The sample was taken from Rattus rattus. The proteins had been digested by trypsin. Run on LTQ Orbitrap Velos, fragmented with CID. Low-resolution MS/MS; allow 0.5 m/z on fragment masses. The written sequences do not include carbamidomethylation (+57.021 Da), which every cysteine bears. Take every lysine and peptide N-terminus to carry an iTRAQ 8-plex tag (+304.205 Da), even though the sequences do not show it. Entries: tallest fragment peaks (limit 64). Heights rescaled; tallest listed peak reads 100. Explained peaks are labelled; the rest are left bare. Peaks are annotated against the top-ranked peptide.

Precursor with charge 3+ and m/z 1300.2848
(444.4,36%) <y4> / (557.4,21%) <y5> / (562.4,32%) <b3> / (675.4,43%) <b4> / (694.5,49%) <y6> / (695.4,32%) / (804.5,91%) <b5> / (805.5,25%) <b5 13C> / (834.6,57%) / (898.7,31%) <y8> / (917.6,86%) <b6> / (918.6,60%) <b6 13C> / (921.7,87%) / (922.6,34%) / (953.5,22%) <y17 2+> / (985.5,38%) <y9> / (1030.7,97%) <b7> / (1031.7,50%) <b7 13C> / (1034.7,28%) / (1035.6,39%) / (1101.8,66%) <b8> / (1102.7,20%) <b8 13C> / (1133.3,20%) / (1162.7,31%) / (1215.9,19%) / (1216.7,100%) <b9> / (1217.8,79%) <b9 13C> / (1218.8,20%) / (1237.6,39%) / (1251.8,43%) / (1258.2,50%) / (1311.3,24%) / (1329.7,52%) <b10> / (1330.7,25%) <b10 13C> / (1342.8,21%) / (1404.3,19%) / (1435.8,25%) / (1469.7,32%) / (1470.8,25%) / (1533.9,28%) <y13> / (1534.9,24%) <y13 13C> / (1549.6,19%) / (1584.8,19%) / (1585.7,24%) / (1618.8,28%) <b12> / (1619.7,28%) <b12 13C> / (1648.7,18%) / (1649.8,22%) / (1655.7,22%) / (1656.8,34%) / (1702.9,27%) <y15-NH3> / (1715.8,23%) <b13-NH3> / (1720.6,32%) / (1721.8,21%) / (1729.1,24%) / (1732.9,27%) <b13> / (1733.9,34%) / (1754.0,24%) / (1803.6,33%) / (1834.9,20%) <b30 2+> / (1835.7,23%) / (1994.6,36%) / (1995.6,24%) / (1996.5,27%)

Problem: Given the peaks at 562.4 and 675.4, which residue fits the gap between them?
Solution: Subtraction gives 113.0, which matches the residue mass of leucine or isoleucine (L/I) (113.1).

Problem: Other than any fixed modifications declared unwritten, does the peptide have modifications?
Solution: Yes, the peptide has oxidation on M14 and oxidation on M26.

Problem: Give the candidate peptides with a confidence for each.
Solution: EGALELLADLCENM(+15.99)DNAADFCQLSGM(+15.99)HLLVGR - 99%

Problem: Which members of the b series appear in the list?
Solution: b3, b4, b5, b6, b7, b8, b9, b10, b12, b13 and b30.

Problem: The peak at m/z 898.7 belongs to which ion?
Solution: Ion: y8. m/z: 898.7. Corresponds to the last 8 residues (GMHLLVGR), charge 1+.

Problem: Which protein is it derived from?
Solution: Hsp70-binding protein 1 (Hspbp1, Q6IMX7, Rattus norvegicus), residues 119 to 150.